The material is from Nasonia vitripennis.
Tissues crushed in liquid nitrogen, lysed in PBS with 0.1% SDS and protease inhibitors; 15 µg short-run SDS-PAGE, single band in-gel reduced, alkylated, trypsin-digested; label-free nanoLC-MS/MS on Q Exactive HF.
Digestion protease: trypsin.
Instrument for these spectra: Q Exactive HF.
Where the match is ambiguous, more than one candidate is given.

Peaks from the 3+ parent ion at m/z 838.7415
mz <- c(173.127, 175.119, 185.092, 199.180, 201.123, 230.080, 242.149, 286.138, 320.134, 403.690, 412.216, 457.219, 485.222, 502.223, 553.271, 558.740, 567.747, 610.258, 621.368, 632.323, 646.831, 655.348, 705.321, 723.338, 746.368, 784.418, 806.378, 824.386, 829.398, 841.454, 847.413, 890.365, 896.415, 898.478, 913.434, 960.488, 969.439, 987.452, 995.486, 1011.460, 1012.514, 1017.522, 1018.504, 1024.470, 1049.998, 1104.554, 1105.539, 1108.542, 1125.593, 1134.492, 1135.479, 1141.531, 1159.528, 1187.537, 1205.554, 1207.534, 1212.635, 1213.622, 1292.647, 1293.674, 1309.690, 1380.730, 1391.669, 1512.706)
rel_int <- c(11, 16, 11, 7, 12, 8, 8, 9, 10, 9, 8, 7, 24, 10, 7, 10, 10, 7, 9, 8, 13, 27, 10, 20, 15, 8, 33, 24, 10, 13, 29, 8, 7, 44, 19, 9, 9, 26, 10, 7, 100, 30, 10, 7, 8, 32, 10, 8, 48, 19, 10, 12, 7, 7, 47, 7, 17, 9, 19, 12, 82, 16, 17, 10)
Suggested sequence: HQDQTLTYM(ox)APSINGGYFSIVR
Certainty: 99%
Modified residues: oxidation on M9; Theoretical neutral mass: 2513.2009 Da; Precursor error: +0.7 ppm; From protein: Uncharacterized protein (100120779, A0A7M7G992); Organism: Nasonia vitripennis; Measured neutral mass: 2513.203 Da
Fragment assignments:
y1 175.119
y5 621.368
y7 841.454
y8 898.478
y9 1012.514
y10 1125.593
y11 1212.635
y12 1309.690
y12++ 655.348
y13 1380.730
b5 610.258
b6 723.338
b7 824.386
b8 987.452
b9 1134.492
b9++ 567.747
y9-NH3 995.486
y12-NH3 1292.647
y12-NH3++ 646.831
b6-H2O 705.321
b7-H2O 806.378
b7-H2O++ 403.690
b8-H2O 969.439
b8-H2O++ 485.222
b9-H2O++ 558.740
b10-CH4SO 1141.531
SI-CO internal 173.127
PS internal 185.092
SI internal 201.123
PSIN internal 412.216